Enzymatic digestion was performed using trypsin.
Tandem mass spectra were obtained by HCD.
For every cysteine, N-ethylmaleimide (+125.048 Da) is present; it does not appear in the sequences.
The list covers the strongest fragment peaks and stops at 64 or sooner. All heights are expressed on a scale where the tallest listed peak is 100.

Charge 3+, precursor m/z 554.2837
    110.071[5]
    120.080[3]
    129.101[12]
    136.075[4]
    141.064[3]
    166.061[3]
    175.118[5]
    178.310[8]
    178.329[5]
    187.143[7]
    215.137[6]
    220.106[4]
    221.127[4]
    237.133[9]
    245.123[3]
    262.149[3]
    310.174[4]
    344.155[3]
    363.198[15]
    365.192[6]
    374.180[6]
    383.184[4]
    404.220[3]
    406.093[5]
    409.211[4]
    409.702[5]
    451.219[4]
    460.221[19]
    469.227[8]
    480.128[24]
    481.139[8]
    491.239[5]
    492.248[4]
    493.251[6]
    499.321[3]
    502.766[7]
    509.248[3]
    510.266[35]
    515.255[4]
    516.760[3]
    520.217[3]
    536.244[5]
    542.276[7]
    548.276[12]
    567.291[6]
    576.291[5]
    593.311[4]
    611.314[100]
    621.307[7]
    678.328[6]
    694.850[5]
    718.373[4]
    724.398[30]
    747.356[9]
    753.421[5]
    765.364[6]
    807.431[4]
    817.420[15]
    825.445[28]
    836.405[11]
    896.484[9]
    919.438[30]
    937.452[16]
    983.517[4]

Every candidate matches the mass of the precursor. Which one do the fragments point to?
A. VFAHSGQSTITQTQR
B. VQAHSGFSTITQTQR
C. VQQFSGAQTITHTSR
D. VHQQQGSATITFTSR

D fits best. Matches (b and y ions) = 3 for A, 2 for B, 3 for C and 20 for D.

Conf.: very strong, 99%
Peak assignments:
110.071  imm(H)
120.080  imm(F)
175.118  y1
187.143  internal-TI-CO
215.137  internal-TI
237.133  b2
245.123  y2-NH3
262.149  y2
344.155  internal-QGSA
363.198  y3
365.192  b3
374.180  b7-H2O²⁺
383.184  b7²⁺
404.220  y7-H2O²⁺
409.702  b8-H2O²⁺
460.221  b9-H2O²⁺
469.227  b9²⁺
492.248  y4-H2O
493.251  b4
510.266  y4
516.760  b10-H2O²⁺
548.276  precursor-H2O³⁺
567.291  b11-H2O²⁺
576.291  b11²⁺
593.311  y5-H2O
611.314  y5
621.307  b5
678.328  b6
724.398  y6
747.356  b7-H2O
765.364  b7
807.431  y7-H2O
825.445  y7
836.405  b8
896.484  y8
919.438  b9-H2O
937.452  b9
983.517  y9